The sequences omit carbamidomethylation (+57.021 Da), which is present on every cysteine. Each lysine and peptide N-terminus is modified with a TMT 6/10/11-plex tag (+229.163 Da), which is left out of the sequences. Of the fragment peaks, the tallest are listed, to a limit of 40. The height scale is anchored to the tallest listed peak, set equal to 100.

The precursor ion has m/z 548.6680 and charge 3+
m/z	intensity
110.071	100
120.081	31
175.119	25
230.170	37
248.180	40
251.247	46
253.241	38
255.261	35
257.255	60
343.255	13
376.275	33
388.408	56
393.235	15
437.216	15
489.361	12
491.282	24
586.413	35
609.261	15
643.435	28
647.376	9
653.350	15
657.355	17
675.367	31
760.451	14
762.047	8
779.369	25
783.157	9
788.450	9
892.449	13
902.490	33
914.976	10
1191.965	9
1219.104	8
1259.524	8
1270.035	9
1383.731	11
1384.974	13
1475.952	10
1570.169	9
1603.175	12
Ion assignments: y1 (376.275) | y2 (489.361) | y3 (586.413) | y4 (643.435) | b3 (491.282) | b5 (675.367) | b6 (788.450) | b7 (902.490) | b5-H2O (657.355) | a5 (647.376) | a6 (760.451) | Imm-F (120.081) | intact tag (230.170)
Candidate sequences:
1) GFGPSINVGPLK (0.99)
Formula: C71[13C]8H128N16[15N]2O19; Mass error: +0.6 ppm; Bonds covered: 8 of 11; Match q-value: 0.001

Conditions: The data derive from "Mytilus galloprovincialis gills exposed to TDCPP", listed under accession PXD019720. Source organism: Mytilus galloprovincialis. Experimental condition: run type: fraction series; material: gills; mixed conditions: control, solvent control (acetone) and TDCPP 10 µg/L at 7 and 28 days; extract: high pH reversed-phase peptide fraction; fraction: fraction 8. Digestion was done with trypsin. Measured on LTQ Orbitrap Elite.